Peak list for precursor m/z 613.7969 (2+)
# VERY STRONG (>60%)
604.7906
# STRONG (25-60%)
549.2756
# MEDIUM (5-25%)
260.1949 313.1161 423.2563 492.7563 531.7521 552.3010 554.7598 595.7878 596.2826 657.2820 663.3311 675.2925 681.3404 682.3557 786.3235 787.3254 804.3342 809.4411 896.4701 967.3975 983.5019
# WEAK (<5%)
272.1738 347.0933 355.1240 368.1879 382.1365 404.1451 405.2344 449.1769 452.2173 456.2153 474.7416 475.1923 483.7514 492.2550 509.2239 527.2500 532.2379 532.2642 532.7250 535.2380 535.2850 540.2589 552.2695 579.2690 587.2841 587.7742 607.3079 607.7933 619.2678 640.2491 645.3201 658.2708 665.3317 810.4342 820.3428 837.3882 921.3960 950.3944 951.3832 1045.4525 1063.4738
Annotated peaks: p-H2O(2+) = 604.7906, y9(2+) = 549.2756, y5 = 681.3404, y8 = 983.5019, y3 = 423.2563, b7 = 804.3342, y4 = 552.3010, y7 = 896.4701, b6-H2O = 657.2820, b6 = 675.2925, b8 = 967.3975, y6 = 809.4411, b3-H2O = 313.1161, y2 = 260.1949, y5-H2O = 663.3311, b7-H2O = 786.3235, y8(2+) = 492.2550, internal-EEYL = 535.2380, b8-H2O(2+) = 475.1923, b6-NH3 = 658.2708
Potential peptides: {"ENSSKEEYLK": "high"}
Formula: C52H83N13O21
Monoisotopic mass: 1225.5826 Da
Explained intensity: 63%
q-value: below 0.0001
Neutral mass: 1225.579 Da
Stretches of unproven order: L9-K10

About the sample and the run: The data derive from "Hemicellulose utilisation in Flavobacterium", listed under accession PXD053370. Source species: Flavobacterium sp. F52. Conditions of this sample: strain: DSM2064 (UW101); material: whole cells; medium: minimal A medium with xyloglucan. Proteins were proteolysed with trypsin. MS used: Orbitrap Fusion.